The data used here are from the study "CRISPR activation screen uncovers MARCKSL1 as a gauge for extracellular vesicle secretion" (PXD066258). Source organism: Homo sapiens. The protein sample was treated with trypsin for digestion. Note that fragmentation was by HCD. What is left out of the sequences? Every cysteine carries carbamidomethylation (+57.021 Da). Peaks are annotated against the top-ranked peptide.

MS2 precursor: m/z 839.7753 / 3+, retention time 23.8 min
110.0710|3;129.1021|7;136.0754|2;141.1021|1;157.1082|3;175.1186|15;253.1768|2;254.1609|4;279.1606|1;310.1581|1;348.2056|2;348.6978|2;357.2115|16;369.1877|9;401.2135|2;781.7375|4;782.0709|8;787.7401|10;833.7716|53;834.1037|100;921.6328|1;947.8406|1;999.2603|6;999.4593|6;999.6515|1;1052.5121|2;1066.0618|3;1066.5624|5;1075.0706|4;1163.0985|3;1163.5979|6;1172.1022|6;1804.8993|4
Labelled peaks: 834.1037 [p-17^3]; 833.7716 [p-18^3]; 357.2115 [y5^2]; 175.1186 [y1]; 787.7401 [y18^3]; 369.1877 [b3]; 1163.5979 [b18-17^2]; 1172.1022 [b18^2]; 1066.5624 [y16-17^2]; 1804.8993 [b14]; 254.1609 [b2]; 1075.0706 [y16^2]; 157.1082 [y1-18]; 1163.0985 [b18-18^2]; 1066.0618 [y16-18^2]; 1052.5121 [b9]; 348.6978 [y5-17^2]; 348.2056 [y5-18^2]; 401.2135 [y3]; 279.1606 [y4^2]
Peptide matches: {"RPDQQLQGEGK[+226.0776]IIDRRPER": "very low"}
Measured neutral mass: 2516.304 Da